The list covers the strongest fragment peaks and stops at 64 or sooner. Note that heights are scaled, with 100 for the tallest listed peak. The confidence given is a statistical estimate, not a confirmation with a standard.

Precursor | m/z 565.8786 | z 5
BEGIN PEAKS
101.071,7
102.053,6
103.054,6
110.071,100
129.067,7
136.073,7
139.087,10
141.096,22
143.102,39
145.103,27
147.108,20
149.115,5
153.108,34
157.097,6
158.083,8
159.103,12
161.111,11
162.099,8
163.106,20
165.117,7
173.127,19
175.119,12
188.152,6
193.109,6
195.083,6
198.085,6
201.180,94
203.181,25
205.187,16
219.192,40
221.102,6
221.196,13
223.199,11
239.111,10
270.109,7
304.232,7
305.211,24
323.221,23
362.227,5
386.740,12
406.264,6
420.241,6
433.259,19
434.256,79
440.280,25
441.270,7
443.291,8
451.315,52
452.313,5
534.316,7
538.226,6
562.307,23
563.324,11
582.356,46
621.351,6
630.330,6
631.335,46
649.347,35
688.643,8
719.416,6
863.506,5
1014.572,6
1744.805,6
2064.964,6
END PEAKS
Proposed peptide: [+304.2054]-EQSIFGDHRDEEEETHMK[+304.2054] (0.90)
Modified residues: an iTRAQ 8-plex tag on the N-terminus and an iTRAQ 8-plex tag on K18 | Monoisotopic mass: 2824.3547 Da | Error: +0.7 ppm | Matched intensity: 40% | Backbone bonds with an ion: 8 of 17 | Organism: Homo sapiens | Observed mass: 2824.357 Da
Peaks accounted for:
  110.07 imm. H
  434.26 b1
  451.32 y1
  631.34 b3-H2O
  582.36 y2
  649.35 b3
  305.21 cleaved tag
  562.31 b2
  688.64 y14 3+
  534.32 a2
  101.07 imm. Q
  719.42 y3
  102.05 imm. E
  1744.81 y11
  406.26 a1
  621.35 a3

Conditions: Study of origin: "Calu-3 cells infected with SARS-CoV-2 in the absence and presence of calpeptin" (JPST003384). Sampled organism(s): Homo sapiens. Conditions of this sample: strain: Calu-3; material: cells. Digestion protease: trypsin. The data come from TripleTOF 5600.